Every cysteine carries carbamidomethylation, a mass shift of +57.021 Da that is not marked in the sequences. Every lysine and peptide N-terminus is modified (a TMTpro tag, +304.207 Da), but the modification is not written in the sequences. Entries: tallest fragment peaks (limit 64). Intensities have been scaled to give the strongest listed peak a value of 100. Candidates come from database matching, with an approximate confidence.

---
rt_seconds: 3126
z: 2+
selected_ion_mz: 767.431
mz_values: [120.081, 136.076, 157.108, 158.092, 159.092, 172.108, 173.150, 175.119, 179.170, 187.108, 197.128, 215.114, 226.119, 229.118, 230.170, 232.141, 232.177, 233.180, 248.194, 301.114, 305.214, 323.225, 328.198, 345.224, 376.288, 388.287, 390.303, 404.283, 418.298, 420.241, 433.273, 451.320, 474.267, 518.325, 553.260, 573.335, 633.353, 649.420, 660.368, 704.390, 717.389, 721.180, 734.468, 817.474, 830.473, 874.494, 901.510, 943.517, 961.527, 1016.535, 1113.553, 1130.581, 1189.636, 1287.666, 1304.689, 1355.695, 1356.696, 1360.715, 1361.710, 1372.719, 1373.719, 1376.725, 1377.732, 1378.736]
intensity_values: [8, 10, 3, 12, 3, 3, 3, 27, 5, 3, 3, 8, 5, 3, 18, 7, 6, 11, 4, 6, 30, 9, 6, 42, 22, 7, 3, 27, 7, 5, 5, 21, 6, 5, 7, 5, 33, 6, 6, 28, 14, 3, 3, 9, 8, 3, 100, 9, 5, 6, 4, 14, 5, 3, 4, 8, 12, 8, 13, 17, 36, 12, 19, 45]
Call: VNDALGSVELGR (99%)
Mods: only the fixed ones; Calculated monoisotopic mass: 1532.8483 Da; Intensity explained: 58%; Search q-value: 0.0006; Protein match: RCG45278, isoform CRA_a (Jcad, A6K9F8); Species: Rattus norvegicus; Precursor neutral mass: 1532.847 Da; Residues whose order the peaks leave open: none
Fragment matches:
175.119 y1+
232.141 y2+
345.224 y3+
474.267 y4+
573.335 y5+
660.368 y6+
717.389 y7+
830.473 y8+
901.510 y9+
1016.535 y10+
1130.581 y11+
404.283 b1+
518.325 b2+
633.353 b3+
704.390 b4+
817.474 b5+
874.494 b6+
961.527 b7+
1189.636 b9+
157.108 y1-H2O+
158.092 y1-NH3+
215.114 y2-NH3+
328.198 y3-NH3+
1113.553 y11-NH3+
943.517 b7-H2O+
376.288 a1+
187.108 int SV
229.118 int VE
301.114 int NDA
305.214 cleaved tag

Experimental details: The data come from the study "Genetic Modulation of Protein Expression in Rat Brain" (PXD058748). The sample is from Rattus norvegicus. Sample details: material: whole brain. The protease used was trypsin. These are HCD spectra acquired on Orbitrap Fusion.